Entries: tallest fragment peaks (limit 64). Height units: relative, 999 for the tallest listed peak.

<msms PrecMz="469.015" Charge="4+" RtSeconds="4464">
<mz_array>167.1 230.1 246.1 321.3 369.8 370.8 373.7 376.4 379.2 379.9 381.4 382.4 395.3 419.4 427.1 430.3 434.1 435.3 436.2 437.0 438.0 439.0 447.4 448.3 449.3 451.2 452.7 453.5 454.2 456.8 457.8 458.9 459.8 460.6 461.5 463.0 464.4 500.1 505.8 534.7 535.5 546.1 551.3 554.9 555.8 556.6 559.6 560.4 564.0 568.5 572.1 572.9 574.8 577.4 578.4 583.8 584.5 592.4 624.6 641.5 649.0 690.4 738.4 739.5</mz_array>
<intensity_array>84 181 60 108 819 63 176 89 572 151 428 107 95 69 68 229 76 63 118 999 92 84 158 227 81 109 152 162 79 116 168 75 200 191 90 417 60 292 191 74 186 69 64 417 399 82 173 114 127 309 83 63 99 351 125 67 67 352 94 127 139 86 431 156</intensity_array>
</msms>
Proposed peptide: (+229.16)-SLFINH(+57.02)HPPGQIAR (likely) or (+229.16)-SLFINHH(+57.02)PPGQIAR (unlikely)
The site of the modification is ambiguous.
Measured neutral mass: 1872.031 Da
Labelled peaks (first sequence):
246.1,y2
321.3,y6++
369.8,y7++
379.2,b7+++
430.3,b2
463.0,b10+++
535.5,y9++
568.5,b7++
577.4,b3
578.4,b3 M+1
592.4,y10++
641.5,y6
649.0,y11++
690.4,b4
738.4,y7
739.5,y7 M+1

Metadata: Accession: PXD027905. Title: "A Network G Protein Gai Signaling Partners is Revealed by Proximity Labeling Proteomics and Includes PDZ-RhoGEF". The specimen is from Homo sapiens. Proteins were cut into peptides with trypsin. MS/MS on Orbitrap Fusion, fragmentation by CID. Fragment tolerance: 0.5 m/z.